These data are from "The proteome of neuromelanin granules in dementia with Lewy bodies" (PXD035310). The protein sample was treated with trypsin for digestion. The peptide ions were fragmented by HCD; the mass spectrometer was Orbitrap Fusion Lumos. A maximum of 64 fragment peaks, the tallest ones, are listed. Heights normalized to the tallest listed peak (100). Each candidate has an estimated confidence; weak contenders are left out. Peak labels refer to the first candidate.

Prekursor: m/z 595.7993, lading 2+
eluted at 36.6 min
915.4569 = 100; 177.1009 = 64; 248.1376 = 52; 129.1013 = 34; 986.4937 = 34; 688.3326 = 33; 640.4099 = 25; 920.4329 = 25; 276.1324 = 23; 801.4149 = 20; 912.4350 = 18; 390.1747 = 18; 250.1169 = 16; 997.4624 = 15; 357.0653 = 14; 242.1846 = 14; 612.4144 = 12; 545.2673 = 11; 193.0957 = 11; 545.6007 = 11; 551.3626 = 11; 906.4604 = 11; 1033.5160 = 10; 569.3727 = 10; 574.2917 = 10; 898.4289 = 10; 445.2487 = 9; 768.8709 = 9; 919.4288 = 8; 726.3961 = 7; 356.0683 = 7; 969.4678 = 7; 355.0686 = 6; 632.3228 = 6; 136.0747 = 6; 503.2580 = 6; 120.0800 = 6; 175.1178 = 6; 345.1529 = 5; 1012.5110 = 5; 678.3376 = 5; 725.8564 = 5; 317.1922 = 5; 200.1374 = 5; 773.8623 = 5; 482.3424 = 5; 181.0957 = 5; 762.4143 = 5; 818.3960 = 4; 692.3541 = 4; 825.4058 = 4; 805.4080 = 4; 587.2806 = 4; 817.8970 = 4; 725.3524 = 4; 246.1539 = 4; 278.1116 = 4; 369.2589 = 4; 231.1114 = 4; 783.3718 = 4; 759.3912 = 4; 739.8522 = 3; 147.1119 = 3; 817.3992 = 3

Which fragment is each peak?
[(120.0800, "imm F"), (175.1178, "y1+"), (177.1009, "a1+"), (246.1539, "y2+"), (248.1376, "a2+"), (276.1324, "b2+"), (317.1922, "y3+"), (390.1747, "b3+"), (445.2487, "y4+"), (503.2580, "b4+"), (574.2917, "y5+"), (587.2806, "precursor-NH3++"), (688.3326, "y6+"), (801.4149, "y7+"), (898.4289, "y8-NH3+"), (915.4569, "y8+"), (969.4678, "y9-NH3+"), (986.4937, "y9+")]

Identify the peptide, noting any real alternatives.
1) (+57.02)-FANLNEQAAR 85%

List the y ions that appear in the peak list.
y1, y2, y3, y4, y5, y6, y7, y8 and y9.

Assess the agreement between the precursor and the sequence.
The theoretical value, m/z 595.7993, yields a relative error of +0.1 ppm.